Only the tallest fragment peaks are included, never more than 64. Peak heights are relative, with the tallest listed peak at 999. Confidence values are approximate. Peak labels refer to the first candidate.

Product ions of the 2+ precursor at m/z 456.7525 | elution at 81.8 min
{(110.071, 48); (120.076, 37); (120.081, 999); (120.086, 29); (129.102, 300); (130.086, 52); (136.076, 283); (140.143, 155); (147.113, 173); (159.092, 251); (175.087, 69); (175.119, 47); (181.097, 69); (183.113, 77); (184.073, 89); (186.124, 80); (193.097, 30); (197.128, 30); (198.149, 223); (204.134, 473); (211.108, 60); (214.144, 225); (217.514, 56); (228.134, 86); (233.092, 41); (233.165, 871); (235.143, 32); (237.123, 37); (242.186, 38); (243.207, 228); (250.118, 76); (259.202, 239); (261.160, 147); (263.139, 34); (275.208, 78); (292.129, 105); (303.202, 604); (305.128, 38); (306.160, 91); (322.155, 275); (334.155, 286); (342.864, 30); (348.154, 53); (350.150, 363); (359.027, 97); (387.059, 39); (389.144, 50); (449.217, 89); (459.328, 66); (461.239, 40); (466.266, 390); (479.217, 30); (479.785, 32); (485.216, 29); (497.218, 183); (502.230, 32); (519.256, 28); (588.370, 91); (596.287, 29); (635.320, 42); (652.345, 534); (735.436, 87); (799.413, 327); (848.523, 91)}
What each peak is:
ion	m/z
y1 +K	147.113
y2 +G	204.134
y3 +V	303.202
y4 +Y	466.266
y5 +W	652.345
y6 +F	799.413
b2 +IF	261.160
y1-H2O	129.102
y1-NH3	130.086
y2-H2O	186.124
y5-NH3	635.320
a2	233.165
internal YV-CO	235.143
internal YV	263.139
internal FW-CO	306.160
internal WY-CO	322.155
internal FW	334.155
internal WY	350.150
internal WYV	449.217
internal FWY	497.218
internal FWYV	596.287
imm(F)	120.081
imm(Y)	136.076
imm(W)	159.092
Proposed peptide: IFWYVGK 0.99
Error: -0.1 ppm
Intensity explained: 70%
Backbone bonds with an ion: 6 of 6
Protein match: Phospholipase D/Transphosphatidylase (A0A0F7SHH0)
Protein positions: 807-813
Measured neutral mass: 911.490 Da
Order not shown by the fragments: none

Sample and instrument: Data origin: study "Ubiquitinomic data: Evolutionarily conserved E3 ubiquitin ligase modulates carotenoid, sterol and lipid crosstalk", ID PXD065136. The sample was obtained from Phaffia rhodozyma. Sample details: strain: CBS 6938; genotype: wild type; material: cells; time: 12 h culture; extract: K-ε-GG ubiquitin remnant peptide enrichment. Proteolysis was carried out with trypsin. Spectra from Q Exactive HF-X, fragmentation method HCD.